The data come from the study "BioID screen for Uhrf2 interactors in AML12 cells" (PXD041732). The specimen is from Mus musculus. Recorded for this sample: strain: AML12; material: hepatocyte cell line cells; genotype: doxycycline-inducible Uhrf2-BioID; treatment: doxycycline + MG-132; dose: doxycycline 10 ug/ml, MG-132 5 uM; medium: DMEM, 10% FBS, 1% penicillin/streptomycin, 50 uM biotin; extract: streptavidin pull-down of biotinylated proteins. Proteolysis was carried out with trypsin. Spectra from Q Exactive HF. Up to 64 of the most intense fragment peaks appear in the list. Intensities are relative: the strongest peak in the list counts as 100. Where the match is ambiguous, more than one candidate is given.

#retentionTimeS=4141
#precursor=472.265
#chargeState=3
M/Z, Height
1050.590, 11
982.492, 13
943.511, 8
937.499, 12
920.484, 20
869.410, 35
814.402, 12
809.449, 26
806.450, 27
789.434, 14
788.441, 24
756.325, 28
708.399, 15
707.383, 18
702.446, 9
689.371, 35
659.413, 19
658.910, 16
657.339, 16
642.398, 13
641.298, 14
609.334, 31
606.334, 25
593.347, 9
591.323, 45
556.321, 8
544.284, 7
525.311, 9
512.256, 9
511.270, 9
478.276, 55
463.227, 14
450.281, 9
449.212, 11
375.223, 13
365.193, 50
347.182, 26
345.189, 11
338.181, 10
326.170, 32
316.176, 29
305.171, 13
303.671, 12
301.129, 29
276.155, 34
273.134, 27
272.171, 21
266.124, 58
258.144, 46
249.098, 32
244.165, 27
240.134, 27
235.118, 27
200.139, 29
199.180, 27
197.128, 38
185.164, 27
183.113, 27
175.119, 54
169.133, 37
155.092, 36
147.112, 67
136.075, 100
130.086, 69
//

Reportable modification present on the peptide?
No.

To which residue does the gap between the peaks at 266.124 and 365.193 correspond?
The gap comes to 99.069. The residue that fits is valine (V), residue mass 99.068.

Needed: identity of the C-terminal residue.
K, that is, lysine.

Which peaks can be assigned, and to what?
147.11 (y1 +K), 276.16 (y2 +E), 375.22 (y3 +V), 609.33 (y5 +HP), 305.17 (y5++), 708.40 (y6 +V), 809.45 (y7 +T), 937.50 (y8 +Q), 1050.59 (y9 +I), 266.12 (b2 +HQ), 365.19 (b3 +V), 478.28 (b4 +I), 606.33 (b5 +Q), 303.67 (b5++), 707.38 (b6 +T), 806.45 (b7 +V), 943.51 (b8 +H), 130.09 (y1-NH3), 258.14 (y2-H2O), 591.32 (y5-H2O), 920.48 (y8-NH3), 249.10 (b2-NH3), 347.18 (b3-H2O), 689.37 (b6-H2O), 345.19 (b6-H2O++), 788.44 (b7-H2O), 450.28 (a4), 169.13 (internal PV-CO), 197.13 (internal PV), 235.12 (internal HP), 326.17 (internal PVE), 338.18 (internal TVH), 463.23 (internal HPVE)

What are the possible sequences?
HQVIQTVHPVEK
Match confidence: 99%

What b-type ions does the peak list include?
b2, b3, b4, b5, b6, b7 and b8.